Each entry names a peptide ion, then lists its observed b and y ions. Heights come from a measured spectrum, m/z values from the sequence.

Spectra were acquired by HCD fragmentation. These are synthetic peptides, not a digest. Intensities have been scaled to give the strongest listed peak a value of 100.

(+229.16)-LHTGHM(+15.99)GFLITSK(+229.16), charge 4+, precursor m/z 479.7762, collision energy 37
[232.158,3] (y2++)
[240.660,3] (b2++)
[282.681,3] (y3++)
[291.184,1] (b3++)
[308.164,4] (b6+++)
[327.171,11] (b7+++)
[343.254,10] (b1)
[376.194,2] (b8+++)
[376.276,57] (y1)
[388.224,38] (b5++)
[461.742,37] (b6++)
[463.308,100] (y2)
[480.313,15] (b2)
[490.253,84] (b7++)
[563.787,84] (b8++)
[564.355,93] (y3)
[581.361,7] (b3)
[620.329,22] (b9++)
[638.382,15] (b4)
[677.440,8] (y4)
[775.441,12] (b5)

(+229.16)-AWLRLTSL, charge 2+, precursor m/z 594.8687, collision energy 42
[132.102,18] (y1)
[219.134,38] (y2)
[301.207,60] (b1)
[320.182,5] (y3)
[378.740,50] (b4++)
[435.282,5] (b5++)
[485.805,10] (b6++)
[487.287,100] (b2)
[529.321,22] (b7++)
[589.367,12] (y5)
[600.371,58] (b3)
[702.451,10] (y6)
[888.530,22] (y7)

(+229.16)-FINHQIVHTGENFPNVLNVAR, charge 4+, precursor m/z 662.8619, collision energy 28
[175.119,5] (y1)
[246.156,6] (y2)
[286.679,3] (y5++)
[336.214,1] (y6++)
[345.224,7] (y3)
[371.216,7] (b4++)
[377.239,1] (b1)
[435.245,22] (b5++)
[440.586,2] (b9+++)
[441.761,100] (y8++)
[459.267,43] (y4)
[459.593,2] (b10+++)
[490.323,2] (b2)
[491.787,8] (b6++)
[502.607,12] (b11+++)
[515.296,9] (y9++)
[540.621,90] (b12+++)
[572.352,63] (y5)
[589.644,36] (b13+++)
[604.366,7] (b3)
[609.851,9] (b8++)
[621.995,4] (b14+++)
[660.009,12] (b15+++)
[671.420,19] (y6)
[688.885,3] (b10++)
[693.032,6] (b16+++)
[741.424,3] (b4)
[753.407,10] (b11++)
[785.463,23] (y7)
[810.428,53] (b12++)
[869.483,2] (b5)
[882.516,53] (y8)
[883.962,55] (b13++)
[890.479,1] (y16++)
[982.567,2] (b6)
[989.510,10] (b15++)
[1029.584,1] (y9)
[1039.044,2] (b16++)
[1081.636,4] (b7)

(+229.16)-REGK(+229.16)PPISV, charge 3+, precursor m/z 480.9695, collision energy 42
[118.086,56] (y1)
[193.639,27] (b1++)
[205.118,100] (y2)
[258.161,17] (b2++)
[286.671,20] (b3++)
[318.202,2] (y3)
[386.271,17] (b1)
[415.255,22] (y4)
[465.300,98] (b4++)
[512.308,90] (y5)
[513.827,34] (b5++)
[515.314,7] (b2)
[562.353,39] (b6++)
[572.335,44] (b3)
[618.895,12] (b7++)
[662.411,5] (b8++)
[926.587,2] (y7)

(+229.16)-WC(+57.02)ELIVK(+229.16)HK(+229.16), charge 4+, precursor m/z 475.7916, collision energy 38
[257.171,15] (y2++)
[290.869,5] (y3+++)
[323.892,5] (y4+++)
[361.587,3] (y5+++)
[376.276,29] (y1)
[399.281,2] (y6+++)
[416.250,12] (b1)
[435.800,63] (y3++)
[485.334,100] (y4++)
[513.335,28] (y2)
[541.876,61] (y5++)
[576.280,28] (b2)
[598.418,12] (y6++)
[662.939,3] (y7++)
[694.412,5] (b7++)
[705.323,59] (b3)
[742.955,2] (y8++)
[818.407,25] (b4)
[931.491,5] (b5)